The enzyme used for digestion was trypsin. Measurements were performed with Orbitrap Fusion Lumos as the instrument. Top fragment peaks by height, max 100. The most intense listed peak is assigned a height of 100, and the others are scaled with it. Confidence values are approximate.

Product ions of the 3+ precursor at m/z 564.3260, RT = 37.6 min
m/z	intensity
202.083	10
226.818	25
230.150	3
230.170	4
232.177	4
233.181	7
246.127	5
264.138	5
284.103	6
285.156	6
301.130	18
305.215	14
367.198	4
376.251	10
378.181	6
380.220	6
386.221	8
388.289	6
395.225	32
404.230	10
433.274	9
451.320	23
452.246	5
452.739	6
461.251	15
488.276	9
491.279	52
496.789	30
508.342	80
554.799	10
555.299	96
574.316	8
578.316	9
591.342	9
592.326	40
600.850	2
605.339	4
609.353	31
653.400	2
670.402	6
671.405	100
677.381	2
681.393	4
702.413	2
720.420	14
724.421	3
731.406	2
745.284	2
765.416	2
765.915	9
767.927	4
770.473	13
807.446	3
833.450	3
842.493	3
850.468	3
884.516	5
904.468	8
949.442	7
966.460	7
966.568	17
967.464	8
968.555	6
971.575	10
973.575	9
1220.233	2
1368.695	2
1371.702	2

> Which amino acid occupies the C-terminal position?
Lysine, symbol K.

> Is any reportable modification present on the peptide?
Yes, this peptide carries a TMTpro tag on K4 and a TMTpro tag on K10.

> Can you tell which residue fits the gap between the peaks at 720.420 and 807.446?
The distance between the peaks is 87.026, which fits the residue mass of serine (S), 87.032.

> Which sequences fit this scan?
ADTK[TMTpro]SNVYGK[TMTpro]
Confidence in the match: 0.99
Also possible: none in contention

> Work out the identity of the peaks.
{"y(1)": 451.32, "y(2)": 508.34, "y(3)": 671.41, "y(4)": 770.47, "y(5)": 884.52, "b(4)": 720.42, "b(5)": 807.45, "b(5)^2+": 404.23, "b(6)^2+": 461.25, "b(4)-18": 702.41, "b(5)-18^2+": 395.23, "b(6)-17": 904.47, "b(6)-18^2+": 452.25, "b(6)-17^2+": 452.74, "int(SN)": 202.08, "tag ion": 305.22}

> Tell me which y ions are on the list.
y1, y2, y3, y4 and y5.

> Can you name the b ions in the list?
b4, b5 and b6.

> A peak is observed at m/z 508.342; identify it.
You are looking at y(2) at m/z 508.342, which corresponds to the last 2 residues (GK), charge 1+.